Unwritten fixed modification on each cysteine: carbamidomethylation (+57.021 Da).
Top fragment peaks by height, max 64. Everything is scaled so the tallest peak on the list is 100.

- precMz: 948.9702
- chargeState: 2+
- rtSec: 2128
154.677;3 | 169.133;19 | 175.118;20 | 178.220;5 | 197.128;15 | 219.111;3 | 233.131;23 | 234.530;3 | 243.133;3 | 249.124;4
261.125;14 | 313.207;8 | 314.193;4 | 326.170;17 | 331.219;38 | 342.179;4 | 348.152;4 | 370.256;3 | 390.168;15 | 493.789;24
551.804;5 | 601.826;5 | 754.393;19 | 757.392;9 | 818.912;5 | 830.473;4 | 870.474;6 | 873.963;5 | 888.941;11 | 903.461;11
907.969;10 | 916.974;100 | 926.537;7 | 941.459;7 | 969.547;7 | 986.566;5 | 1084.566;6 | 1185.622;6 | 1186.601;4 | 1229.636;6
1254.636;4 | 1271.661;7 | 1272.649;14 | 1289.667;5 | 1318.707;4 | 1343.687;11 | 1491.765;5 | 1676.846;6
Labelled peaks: 175.118 y_1 +R | 331.219 y_2 +R | 986.566 y_8 | 493.789 y_8++ | 601.826 y_10++ +TD | 1289.667 y_11 +S | 754.393 y_13++ +FA | 818.912 y_14++ +E | 261.125 b_2 +M(ox)I | 390.168 b_3 +E | 313.207 y_2-H2O | 314.193 y_2-NH3 | 757.392 y_6-NH3 | 870.474 y_7-NH3 | 969.547 y_8-NH3 | 1084.566 y_9-NH3 | 1185.622 y_10-NH3 | 1271.661 y_11-H2O | 1272.649 y_11-NH3 | 1343.687 y_12-NH3 | 197.128 b_2-CH4SO | 326.170 b_3-CH4SO | 233.131 a_2 | 916.974 p-CH4SO++ | 219.111 FA internal | 243.133 IE internal | 348.152 EFA internal
Putative peptide: M(ox)IEFASTDVINLTDRR
How sure: fairly high, 90%
Elemental formula: C80H133N23O28S | Calculated monoisotopic mass: 1895.9411 Da | Mass error: -8.0 ppm | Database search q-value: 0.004 | Precursor neutral mass: 1895.926 Da | Residues whose order the peaks leave open: M1-I2, F4-A5, T7-D8, V9-D14

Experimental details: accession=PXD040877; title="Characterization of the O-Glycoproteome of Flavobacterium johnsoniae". Source organism: Flavobacterium johnsoniae UW101. Recorded for this sample: strain: UW101; material: soluble fraction; extract: SDS-PAGE gel bands, trypsin digest. enzyme=trypsin. Recorded on Orbitrap Fusion Lumos.